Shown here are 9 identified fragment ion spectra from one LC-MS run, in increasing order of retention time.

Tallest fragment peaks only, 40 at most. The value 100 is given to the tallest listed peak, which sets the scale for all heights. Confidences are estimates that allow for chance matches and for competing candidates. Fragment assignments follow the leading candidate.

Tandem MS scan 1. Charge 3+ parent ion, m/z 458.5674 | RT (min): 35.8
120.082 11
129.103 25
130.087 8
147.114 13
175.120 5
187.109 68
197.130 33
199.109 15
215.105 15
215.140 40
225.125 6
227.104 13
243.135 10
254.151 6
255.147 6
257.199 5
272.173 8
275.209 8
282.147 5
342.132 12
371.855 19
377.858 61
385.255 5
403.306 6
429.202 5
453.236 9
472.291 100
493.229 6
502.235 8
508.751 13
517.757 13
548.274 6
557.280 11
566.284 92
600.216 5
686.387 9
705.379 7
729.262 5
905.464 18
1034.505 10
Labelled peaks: 129.103 y1-H2O, 130.087 y1-NH3, 147.114 y1, 215.140 a2, 225.125 b2-H2O, 243.135 b2, 257.199 y2-H2O, 275.209 y2, 342.132 internal PED, 377.858 y9³⁺, 403.306 y3, 453.236 y7²⁺, 508.751 y8-H2O²⁺, 517.757 y8²⁺, 557.280 y9-H2O²⁺, 566.284 y9²⁺, 600.216 internal PEDEE, 729.262 internal PEDEEE, 905.464 y7, 1034.505 y8
Candidates:
1) ELPEDEEEKKK, near certain, 99%
Chemical formula: C58H96N14O24

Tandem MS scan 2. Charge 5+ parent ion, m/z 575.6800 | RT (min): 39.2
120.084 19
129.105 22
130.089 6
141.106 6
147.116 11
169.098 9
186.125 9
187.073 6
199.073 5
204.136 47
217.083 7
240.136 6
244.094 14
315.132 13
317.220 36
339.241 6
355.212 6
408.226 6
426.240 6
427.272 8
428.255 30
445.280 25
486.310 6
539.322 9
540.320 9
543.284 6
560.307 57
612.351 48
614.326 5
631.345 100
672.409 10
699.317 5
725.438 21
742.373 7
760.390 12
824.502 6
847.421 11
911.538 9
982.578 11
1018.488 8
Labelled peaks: 120.084 imm F, 130.089 y1-NH3, 147.116 y1, 186.125 y2-H2O, 187.073 internal AD, 199.073 internal SE-H2O, 204.136 y2, 217.083 internal SE, 244.094 internal DQ, 315.132 internal ADQ, 317.220 y3, 339.241 internal KPL, 427.272 y4-H2O, 428.255 y4-NH3, 445.280 y4, 486.310 internal KPLF, 543.284 y5-NH3, 560.307 y5, 631.345 y6, 742.373 y7-H2O, 760.390 y7, 847.421 y8, 1018.488 y10
Candidates:
1) C(+57.02)IFAEMFRRKPLFC(+57.02)GNSEADQLGK, very likely, 90%
Chemical formula: C125H196N36O36S3; Protein: Cyclin-dependent kinase 4 (CDK4, P11802); Protein positions: 202-225

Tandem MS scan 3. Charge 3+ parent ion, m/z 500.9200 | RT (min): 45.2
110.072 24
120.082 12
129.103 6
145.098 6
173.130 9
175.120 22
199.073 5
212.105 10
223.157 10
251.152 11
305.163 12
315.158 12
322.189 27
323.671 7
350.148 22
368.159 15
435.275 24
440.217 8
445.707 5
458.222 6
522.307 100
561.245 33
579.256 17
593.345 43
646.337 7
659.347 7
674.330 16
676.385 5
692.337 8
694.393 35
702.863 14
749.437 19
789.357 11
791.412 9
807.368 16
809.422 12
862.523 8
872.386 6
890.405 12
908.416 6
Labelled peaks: 110.072 imm H, 120.082 imm F, 175.120 y1, 212.105 internal PN, 305.163 y2-NH3, 322.189 y2, 350.148 b3-H2O, 368.159 b3, 435.275 y3, 440.217 internal PNID, 445.707 b8-H2O²⁺, 522.307 y4, 561.245 b5-H2O, 579.256 b5, 593.345 y5, 674.330 b6-H2O, 676.385 y6-H2O, 692.337 b6, 694.393 y6, 789.357 b7-H2O, 791.412 y7-H2O, 807.368 b7, 809.422 y7, 890.405 b8-H2O, 908.416 b8
Candidates:
1) ETHPNIDTASLFR, near certain, 99%
Chemical formula: C65H101N19O22; Protein: Hsp90 co-chaperone Cdc37 (CDC37, Q16543); Protein positions: 18-30

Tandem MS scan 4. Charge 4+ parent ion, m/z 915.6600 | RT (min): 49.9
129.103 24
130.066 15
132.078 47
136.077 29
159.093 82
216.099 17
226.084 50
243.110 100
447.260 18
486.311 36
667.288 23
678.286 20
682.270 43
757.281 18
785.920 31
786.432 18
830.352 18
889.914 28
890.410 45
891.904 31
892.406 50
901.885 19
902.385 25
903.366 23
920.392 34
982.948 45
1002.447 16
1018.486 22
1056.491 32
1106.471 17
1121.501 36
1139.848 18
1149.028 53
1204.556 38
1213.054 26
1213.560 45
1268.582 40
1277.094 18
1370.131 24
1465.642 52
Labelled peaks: 136.077 imm Y, 159.093 imm W, 216.099 internal QS, 226.084 b2-NH3, 243.110 b2, 667.288 y5, 678.286 b6, 830.352 y6, 889.914 y14²⁺, 890.410 y14²⁺ 13C, 902.385 b8-H2O, 903.366 b8-NH3, 920.392 b8, 982.948 y15²⁺, 1056.491 y16²⁺, 1106.471 b9, 1149.028 y18²⁺, 1204.556 y19-NH3²⁺, 1213.054 y19²⁺, 1213.560 y19²⁺ 13C, 1268.582 y20-NH3²⁺, 1277.094 y20²⁺, 1370.131 y21²⁺, 1465.642 y11
Candidates:
1) NQSQGYNQWQQGQFWGQKPWSQHYHQGYY isolated at M+1, very likely, 90%
Chemical formula: C168H216N48O47; Protein: Heterogeneous nuclear ribonucleoprotein U (HNRNPU, Q00839); Protein positions: 797-825

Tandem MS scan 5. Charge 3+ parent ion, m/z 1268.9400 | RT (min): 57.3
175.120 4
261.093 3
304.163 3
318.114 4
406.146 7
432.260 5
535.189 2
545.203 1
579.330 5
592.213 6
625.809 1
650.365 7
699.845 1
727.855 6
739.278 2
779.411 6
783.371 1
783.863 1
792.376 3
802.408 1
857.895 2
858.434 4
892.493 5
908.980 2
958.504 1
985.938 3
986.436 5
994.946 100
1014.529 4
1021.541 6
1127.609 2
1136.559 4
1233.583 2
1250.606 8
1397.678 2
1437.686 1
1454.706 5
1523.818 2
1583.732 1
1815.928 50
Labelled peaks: 175.120 y1, 261.093 internal ME, 304.163 y2, 318.114 internal MEG, 432.260 y3, 579.330 y4, 625.809 y10²⁺, 650.365 y5, 727.855 y12²⁺, 779.411 y6, 783.371 y13-H2O²⁺, 783.863 y13-NH3²⁺, 792.376 y13²⁺, 857.895 y14²⁺, 892.493 y7, 994.946 y16-NH3²⁺, 1021.541 y8, 1136.559 y9, 1233.583 y10-NH3, 1250.606 y10, 1397.678 y11, 1437.686 y12-NH3, 1454.706 y12, 1583.732 y13
Candidates:
1) C(+57.02)FRQFFTKIKTADRQYMEGFNDELEAFKER, very likely, 90%
Chemical formula: C170H254N46O50S2; Protein: Hsp90 co-chaperone Cdc37 (CDC37, Q16543); Protein positions: 233-262

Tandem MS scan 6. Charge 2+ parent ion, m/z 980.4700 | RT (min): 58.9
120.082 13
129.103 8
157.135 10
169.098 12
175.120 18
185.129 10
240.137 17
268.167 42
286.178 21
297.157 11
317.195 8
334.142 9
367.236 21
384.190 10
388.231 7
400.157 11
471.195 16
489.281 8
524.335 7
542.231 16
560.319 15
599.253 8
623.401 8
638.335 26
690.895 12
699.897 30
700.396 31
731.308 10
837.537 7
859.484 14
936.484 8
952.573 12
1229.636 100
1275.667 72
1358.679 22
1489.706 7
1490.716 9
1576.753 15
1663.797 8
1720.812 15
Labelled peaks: 157.135 internal LA-CO, 169.098 b2, 175.120 y1, 185.129 internal LA, 240.137 b3, 268.167 internal LAT-H2O, 286.178 internal LAT, 297.157 b4, 317.195 y3, 384.190 b5, 388.231 y4, 489.281 y5, 560.319 y6, 731.308 b8, 859.484 y8, 1229.636 y12, 1358.679 y13, 1576.753 y15, 1663.797 y16, 1720.812 y17
Candidates:
1) PAAGSSMEPSADWLATAAAR, near certain, 99%
Chemical formula: C83H130N24O29S; Protein: Cyclin-dependent kinase inhibitor 2A (CDKN2A, P42771); Protein positions: 3-22

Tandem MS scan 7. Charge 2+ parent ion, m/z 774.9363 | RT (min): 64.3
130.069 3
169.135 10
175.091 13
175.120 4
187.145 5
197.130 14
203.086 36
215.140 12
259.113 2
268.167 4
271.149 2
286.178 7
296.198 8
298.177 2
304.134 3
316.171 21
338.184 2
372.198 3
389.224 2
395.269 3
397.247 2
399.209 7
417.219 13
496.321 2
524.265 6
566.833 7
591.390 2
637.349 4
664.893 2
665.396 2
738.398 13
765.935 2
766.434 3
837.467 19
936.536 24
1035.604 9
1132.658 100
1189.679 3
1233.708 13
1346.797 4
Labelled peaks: 169.135 internal PV-CO, 175.091 a2, 175.120 y1, 187.145 internal LT-CO, 197.130 internal PV, 203.086 b2, 215.140 internal LT, 268.167 internal ALT-H2O, 286.178 internal ALT, 296.198 internal PVV, 298.177 internal TPV, 316.171 b3, 338.184 y2, 389.224 a4, 395.269 internal PVVV, 397.247 internal TPVV, 399.209 b4-H2O, 417.219 b4, 524.265 y3, 566.833 y9²⁺, 637.349 y4, 664.893 y11-H2O²⁺, 665.396 y11-H2O²⁺ 13C, 738.398 y5, 765.935 p-H2O²⁺, 766.434 p-H2O²⁺ 13C, 837.467 y6, 936.536 y7, 1035.604 y8, 1132.658 y9, 1233.708 y10, 1346.797 y11
Candidates:
1) MALTPVVVTLWYR, near certain, 99%
Chemical formula: C74H117N17O17S; Protein: Cyclin-dependent kinase 4 (CDK4, P11802); Protein positions: 169-181

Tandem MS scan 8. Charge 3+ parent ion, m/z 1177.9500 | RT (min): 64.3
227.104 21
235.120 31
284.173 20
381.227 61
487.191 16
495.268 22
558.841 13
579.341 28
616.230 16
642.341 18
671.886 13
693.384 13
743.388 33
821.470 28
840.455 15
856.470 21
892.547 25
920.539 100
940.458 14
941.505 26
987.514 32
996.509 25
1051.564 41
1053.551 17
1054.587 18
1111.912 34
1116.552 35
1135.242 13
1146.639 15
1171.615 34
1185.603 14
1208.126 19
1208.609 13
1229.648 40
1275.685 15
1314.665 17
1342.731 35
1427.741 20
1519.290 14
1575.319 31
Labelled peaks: 284.173 y2, 381.227 y3, 487.191 internal PEME, 495.268 y4, 616.230 internal PEMEE, 642.341 y5, 743.388 y6, 856.470 y7, 987.514 y8, 1111.912 y30³⁺, 1116.552 y9, 1229.648 y10, 1342.731 y11, 1519.290 b27²⁺
Candidates:
1) (+42.01)-RGPRPVQSVVPEMEESGAQLLLEMLTFNPHK, very likely, 90%
Chemical formula: C155H251N43O47S2; Protein: Cyclin-dependent kinase 4 (CDK4, P11802); Protein positions: 252-282

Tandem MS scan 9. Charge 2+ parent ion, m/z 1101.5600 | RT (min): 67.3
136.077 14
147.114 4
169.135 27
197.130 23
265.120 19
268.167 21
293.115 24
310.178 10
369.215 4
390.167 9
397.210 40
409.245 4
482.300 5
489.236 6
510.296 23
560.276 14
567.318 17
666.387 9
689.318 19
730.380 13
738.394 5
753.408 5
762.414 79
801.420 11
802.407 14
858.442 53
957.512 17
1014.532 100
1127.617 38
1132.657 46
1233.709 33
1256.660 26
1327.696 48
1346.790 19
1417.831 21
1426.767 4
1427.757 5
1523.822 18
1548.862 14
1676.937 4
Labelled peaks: 136.077 imm Y, 147.114 y1, 169.135 internal PV-CO, 197.130 internal PV, 265.120 internal YE-CO, 268.167 internal PVA, 293.115 internal YE, 310.178 y2, 390.167 internal YEP, 397.210 internal EPVA, 409.245 y3, 489.236 internal YEPV, 510.296 y4, 567.318 y5, 730.380 y6, 753.408 y15-H2O²⁺, 762.414 y15²⁺, 801.420 y7, 858.442 y8, 957.512 y9, 1014.532 y10, 1127.617 y11, 1256.660 y12, 1327.696 y13, 1426.767 y14, 1523.822 y15
Candidates:
1) (+42.01)-TSRYEPVAEIGVGAYGTVYK, near certain, 99%
Chemical formula: C100H152N24O32; Protein: Cyclin-dependent kinase 4 (CDK4, P11802); Protein positions: 3-22
Apparently also in the isolation window: IYSYQMALTPVVVTLWYR/2 at m/z 1102.09, with 738.394 y5, 1132.657 y9, 1233.709 y10, 1346.790 y11, 1417.831 y12, 1548.862 y13, 1676.937 y14

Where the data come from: Origin (species): Homo sapiens. Fragmented by HCD.